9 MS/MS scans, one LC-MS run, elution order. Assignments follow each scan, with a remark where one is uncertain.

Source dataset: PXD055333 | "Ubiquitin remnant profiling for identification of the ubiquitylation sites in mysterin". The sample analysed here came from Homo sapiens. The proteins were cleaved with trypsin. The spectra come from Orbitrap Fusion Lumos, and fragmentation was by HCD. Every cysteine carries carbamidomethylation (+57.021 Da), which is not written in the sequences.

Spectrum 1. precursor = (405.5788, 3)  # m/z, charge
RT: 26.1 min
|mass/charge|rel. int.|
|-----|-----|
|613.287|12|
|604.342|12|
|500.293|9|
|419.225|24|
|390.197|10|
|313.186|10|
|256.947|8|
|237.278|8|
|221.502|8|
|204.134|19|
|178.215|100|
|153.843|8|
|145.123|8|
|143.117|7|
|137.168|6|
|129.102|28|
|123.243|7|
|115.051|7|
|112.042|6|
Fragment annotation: [(204.13, "y_2"), (419.23, "y_4"), (129.10, "y_1-H2O")]
Best candidate: KLAQLK[GG]SQGK
Confidence in the match: 0.50
Other possibilities: K[GG]LAQLKSQGK - 0.05

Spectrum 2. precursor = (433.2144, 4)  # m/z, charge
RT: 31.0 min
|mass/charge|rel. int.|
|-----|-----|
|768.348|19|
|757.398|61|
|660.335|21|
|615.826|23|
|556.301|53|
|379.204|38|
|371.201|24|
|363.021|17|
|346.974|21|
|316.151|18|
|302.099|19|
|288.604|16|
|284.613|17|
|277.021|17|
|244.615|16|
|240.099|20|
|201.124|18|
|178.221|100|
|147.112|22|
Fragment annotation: [(660.34, "y_5"), (757.40, "y_6"), (379.20, "y_6++"), (556.30, "y_9++"), (371.20, "y_9+++"), (240.10, "b_2"), (615.83, "y_10-H2O++")]
Best candidate: [Gln->pyro-Glu]-QQNQHPEKPGGK[GG]ER
Confidence in the match: 0.90
Modifications: cyclisation to pyroglutamate on the N-terminus and a diglycine remnant of ubiquitin on K12 | Error: -0.4 ppm | Bonds covered: 4 of 13

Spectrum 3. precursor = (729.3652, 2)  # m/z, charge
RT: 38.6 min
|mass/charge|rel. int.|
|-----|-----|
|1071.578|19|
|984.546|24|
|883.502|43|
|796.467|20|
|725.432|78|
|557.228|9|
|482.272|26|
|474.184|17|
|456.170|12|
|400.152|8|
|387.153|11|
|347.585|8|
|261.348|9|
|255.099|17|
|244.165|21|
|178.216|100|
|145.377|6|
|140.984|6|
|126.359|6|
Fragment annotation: [(244.17, "y_2"), (725.43, "y_6"), (796.47, "y_7"), (883.50, "y_8"), (984.55, "y_9"), (1071.58, "y_10"), (387.15, "b_3"), (474.18, "b_4"), (255.10, "b_2-H2O"), (456.17, "b_4-H2O"), (557.23, "b_5-H2O"), (482.27, "int(PAAK[GG])")]
Best candidate: [Acetyl]-TENSTSAPAAK[GG]PK
Confidence in the match: 0.99
Modifications: acetylation on the N-terminus and a diglycine remnant of ubiquitin on K11 | Error: +0.0 ppm | Bonds covered: 6 of 12

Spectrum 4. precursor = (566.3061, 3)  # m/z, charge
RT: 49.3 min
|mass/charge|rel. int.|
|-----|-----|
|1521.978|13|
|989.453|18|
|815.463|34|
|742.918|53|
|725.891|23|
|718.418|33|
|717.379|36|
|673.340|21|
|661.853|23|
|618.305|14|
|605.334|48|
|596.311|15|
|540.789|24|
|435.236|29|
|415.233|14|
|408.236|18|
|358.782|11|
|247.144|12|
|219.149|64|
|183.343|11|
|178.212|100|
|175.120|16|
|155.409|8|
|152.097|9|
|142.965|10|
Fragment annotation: [(605.33, "y_4"), (718.42, "y_5"), (815.46, "y_6"), (408.24, "y_6++"), (540.79, "y_9++"), (661.85, "y_11++"), (725.89, "y_12++"), (247.14, "b_2"), (596.31, "y_10-H2O++"), (717.38, "y_12-NH3++"), (219.15, "a_2")]
Best candidate: FVQLEGAHPLEK[GG]SK
Confidence in the match: 0.65
Other possibilities: FVQLEGAHPLEKSK[GG] - 0.20

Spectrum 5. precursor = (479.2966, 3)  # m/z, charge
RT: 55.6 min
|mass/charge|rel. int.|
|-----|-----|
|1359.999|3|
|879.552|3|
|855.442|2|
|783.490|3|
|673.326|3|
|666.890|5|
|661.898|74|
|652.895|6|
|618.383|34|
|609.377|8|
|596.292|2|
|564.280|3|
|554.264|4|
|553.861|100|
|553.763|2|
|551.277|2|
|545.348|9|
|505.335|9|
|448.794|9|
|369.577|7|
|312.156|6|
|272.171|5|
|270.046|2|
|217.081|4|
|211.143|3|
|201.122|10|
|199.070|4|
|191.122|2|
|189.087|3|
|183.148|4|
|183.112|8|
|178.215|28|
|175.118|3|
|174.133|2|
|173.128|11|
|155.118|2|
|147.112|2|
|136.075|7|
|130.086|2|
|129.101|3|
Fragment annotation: [(175.12, "y_1"), (272.17, "y_2"), (783.49, "y_5"), (448.79, "y_6++"), (505.34, "y_7++"), (553.86, "y_8++"), (369.58, "y_8+++"), (618.38, "y_9++"), (661.90, "y_10++"), (201.12, "b_2"), (879.55, "y_6-NH3"), (545.35, "y_8-NH3++"), (609.38, "y_9-H2O++"), (652.90, "y_10-H2O++"), (183.11, "b_2-H2O"), (312.16, "b_3-H2O"), (173.13, "a_2"), (183.15, "int(PL-CO)"), (189.09, "int(SE-CO)"), (199.07, "int(SE-H2O)"), (211.14, "int(PL)"), (217.08, "int(SE)"), (174.13, "a_2 isotope")]
Best candidate: LSEPLLK[GG]LRPR
Confidence in the match: 0.99
Modifications: a diglycine remnant of ubiquitin on K7 | Error: +0.6 ppm | Bonds covered: 8 of 10

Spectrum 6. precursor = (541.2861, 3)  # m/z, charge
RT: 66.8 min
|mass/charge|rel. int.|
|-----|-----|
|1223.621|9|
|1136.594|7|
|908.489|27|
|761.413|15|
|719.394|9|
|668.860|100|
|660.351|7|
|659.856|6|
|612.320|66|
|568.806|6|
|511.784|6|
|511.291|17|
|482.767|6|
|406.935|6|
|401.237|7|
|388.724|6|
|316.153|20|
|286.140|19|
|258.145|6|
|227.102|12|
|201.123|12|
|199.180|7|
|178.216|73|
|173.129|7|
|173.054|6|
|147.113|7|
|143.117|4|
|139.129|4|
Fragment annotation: [(147.11, "y_1"), (761.41, "y_5"), (908.49, "y_6"), (511.29, "y_7++"), (1136.59, "y_8"), (568.81, "y_8++"), (1223.62, "y_9"), (612.32, "y_9++"), (668.86, "y_10++"), (173.05, "b_2"), (286.14, "b_3"), (659.86, "y_10-H2O++"), (660.35, "y_10-NH3++"), (258.15, "a_3"), (173.13, "int(IS-CO)"), (201.12, "int(IS)"), (316.15, "int(ISD)")]
Best candidate: DGIISDIFDKK[GG]EK
Confidence in the match: 0.50
Other possibilities: DGIISDIFDK[GG]KEK - 0.45

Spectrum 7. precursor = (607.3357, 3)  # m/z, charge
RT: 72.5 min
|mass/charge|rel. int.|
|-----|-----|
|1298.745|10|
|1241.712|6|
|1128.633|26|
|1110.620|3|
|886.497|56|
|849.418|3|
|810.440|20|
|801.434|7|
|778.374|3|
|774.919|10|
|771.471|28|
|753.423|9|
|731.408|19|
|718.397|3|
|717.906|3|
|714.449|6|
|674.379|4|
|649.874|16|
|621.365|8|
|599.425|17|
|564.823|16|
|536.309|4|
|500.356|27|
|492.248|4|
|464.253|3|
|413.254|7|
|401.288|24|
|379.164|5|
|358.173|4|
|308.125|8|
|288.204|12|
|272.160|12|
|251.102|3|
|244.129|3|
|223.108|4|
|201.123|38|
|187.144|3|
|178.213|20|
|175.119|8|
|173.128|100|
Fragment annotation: [(175.12, "y_1"), (288.20, "y_2"), (401.29, "y_3"), (500.36, "y_4"), (599.43, "y_5"), (714.45, "y_6"), (771.47, "y_7"), (886.50, "y_8"), (1128.63, "y_9"), (564.82, "y_9++"), (1241.71, "y_10"), (621.37, "y_10++"), (1298.75, "y_11"), (649.87, "y_11++"), (731.41, "y_12++"), (774.92, "y_13++"), (810.44, "y_14++"), (201.12, "b_2"), (272.16, "b_3"), (1110.62, "y_9-H2O"), (801.43, "y_14-H2O++"), (173.13, "a_2"), (223.11, "int(SY-CO)"), (251.10, "int(SY)"), (308.13, "int(SYG)"), (358.17, "int(K[GG]D)"), (379.16, "int(ASYG)"), (413.25, "int(GLK[GG])")]
Best candidate: SLASYGLK[GG]DGDVVILR
Confidence in the match: 0.99
Modifications: a diglycine remnant of ubiquitin on K8 | Error: +0.7 ppm | Bonds covered: 14 of 15

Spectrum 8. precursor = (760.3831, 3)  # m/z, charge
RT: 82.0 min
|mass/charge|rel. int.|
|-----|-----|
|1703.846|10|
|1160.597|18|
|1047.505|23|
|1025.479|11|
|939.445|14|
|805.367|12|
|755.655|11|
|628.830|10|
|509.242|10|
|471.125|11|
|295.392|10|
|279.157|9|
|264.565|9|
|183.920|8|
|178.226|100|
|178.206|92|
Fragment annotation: [(805.37, "y_7"), (1047.51, "y_8"), (1160.60, "y_9"), (628.83, "y_10-NH3++")]
Best candidate: AAAQCYIDLIIK[GG]ESDNNVK
Confidence in the match: 0.60

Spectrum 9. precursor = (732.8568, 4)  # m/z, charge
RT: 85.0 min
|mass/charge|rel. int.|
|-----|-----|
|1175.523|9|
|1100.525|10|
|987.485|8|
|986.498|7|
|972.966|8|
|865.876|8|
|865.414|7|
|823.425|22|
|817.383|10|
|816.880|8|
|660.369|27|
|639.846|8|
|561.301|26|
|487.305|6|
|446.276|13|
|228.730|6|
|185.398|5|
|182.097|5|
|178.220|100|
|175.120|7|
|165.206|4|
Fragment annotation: [(175.12, "y_1"), (446.28, "y_4"), (561.30, "y_5"), (660.37, "y_6"), (823.43, "y_7"), (986.50, "y_8"), (1100.53, "y_9"), (816.88, "b_14++"), (865.41, "b_15++"), (817.38, "b_14++ isotope")]
Best candidate: SMK[GG]FVDGLMIHSGDPVNYYVDTAVR
Confidence in the match: 0.90
Modifications: a diglycine remnant of ubiquitin on K3 | Error: +1.2 ppm | Bonds covered: 9 of 24